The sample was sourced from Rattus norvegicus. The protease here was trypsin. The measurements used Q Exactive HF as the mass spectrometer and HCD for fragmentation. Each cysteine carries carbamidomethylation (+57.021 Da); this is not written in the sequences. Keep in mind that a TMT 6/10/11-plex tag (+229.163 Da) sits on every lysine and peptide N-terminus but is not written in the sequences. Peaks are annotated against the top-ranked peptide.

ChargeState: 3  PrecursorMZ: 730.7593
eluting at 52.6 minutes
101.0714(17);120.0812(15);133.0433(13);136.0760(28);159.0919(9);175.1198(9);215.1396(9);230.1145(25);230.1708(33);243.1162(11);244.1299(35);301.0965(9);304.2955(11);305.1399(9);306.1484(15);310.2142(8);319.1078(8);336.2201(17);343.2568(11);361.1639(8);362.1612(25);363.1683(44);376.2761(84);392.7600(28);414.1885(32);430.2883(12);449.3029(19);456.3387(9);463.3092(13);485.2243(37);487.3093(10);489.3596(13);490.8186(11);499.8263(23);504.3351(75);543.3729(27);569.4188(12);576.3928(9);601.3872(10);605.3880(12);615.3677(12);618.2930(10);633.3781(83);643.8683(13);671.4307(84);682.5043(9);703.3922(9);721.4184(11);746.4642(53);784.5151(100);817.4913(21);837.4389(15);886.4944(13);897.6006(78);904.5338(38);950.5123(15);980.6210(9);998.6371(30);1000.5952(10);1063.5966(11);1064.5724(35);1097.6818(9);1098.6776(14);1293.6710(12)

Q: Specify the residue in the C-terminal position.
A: K, that is, lysine.

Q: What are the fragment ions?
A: 376.28 -> y1 +K, 504.34 -> y2 +Q, 633.38 -> y3 +E, 746.46 -> y4 +L, 904.53 -> y6 +SA, 1064.57 -> y7 +C, 1293.67 -> y9 +TQ, 430.29 -> b2 +SL, 543.37 -> b3 +L, 671.43 -> b4 +Q, 784.52 -> b5 +L, 897.60 -> b6 +I, 487.31 -> y2-17, 615.37 -> y3-18, 215.14 -> internal IT, 230.11 -> internal TQ, 301.10 -> internal CSA-18, 319.11 -> internal CSA, 101.07 -> Q immonium, 133.04 -> C(cam) immonium, 230.17 -> cleaved tag

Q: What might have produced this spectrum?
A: SLLQLITQCSALEQK 99%